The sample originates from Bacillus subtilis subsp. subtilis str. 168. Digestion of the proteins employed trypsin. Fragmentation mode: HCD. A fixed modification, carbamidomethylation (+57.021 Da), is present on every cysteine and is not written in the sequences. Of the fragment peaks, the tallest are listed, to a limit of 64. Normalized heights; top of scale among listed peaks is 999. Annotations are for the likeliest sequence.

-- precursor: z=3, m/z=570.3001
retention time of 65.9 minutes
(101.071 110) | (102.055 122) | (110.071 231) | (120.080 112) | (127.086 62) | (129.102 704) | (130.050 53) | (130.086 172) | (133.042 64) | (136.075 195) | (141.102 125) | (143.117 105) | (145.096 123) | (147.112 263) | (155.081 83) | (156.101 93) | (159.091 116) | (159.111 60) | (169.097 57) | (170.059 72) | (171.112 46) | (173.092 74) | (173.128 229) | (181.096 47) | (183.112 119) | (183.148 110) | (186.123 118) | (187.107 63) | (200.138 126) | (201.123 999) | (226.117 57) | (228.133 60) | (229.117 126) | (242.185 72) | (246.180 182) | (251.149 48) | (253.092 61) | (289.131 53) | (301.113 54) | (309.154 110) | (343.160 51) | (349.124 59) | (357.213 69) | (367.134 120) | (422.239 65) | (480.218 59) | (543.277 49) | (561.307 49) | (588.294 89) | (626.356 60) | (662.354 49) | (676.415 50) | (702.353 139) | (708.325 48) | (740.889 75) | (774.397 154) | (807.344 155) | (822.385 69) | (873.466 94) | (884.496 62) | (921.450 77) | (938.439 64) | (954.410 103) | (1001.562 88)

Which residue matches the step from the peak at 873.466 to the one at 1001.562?
Between the peaks lies a gap of 128.096, matching lysine (K), for which the residue mass is 128.095.

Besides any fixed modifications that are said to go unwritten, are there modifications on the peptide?
Negative.

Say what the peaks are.
| m/z | ion |
|---|---|
| 147.112 | y1 |
| 246.180 | y2 |
| 774.397 | y7 |
| 873.466 | y8 |
| 1001.562 | y9 |
| 626.356 | y11++ |
| 740.889 | y13++ |
| 229.117 | b2 |
| 343.160 | b3 |
| 708.325 | b6 |
| 129.102 | y1-H2O |
| 130.086 | y1-NH3 |
| 357.213 | y3-H2O |
| 201.123 | a2 |
| 301.113 | int(GDQ) |
| 367.134 | int(NDH) |
| 480.218 | int(INDH) |
| 101.071 | imm. Q |
| 102.055 | imm. E |
| 110.071 | imm. H |

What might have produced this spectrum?
DINDHLKVGDQVEVK
Conf.: 0.99
Alternatives: none

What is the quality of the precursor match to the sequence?
With a calculated m/z of 570.3003, the error comes to -0.4 ppm.

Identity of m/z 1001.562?
m/z 1001.562 is labelled y9, which refers to the last 9 residues (KVGDQVEVK), charge 1+.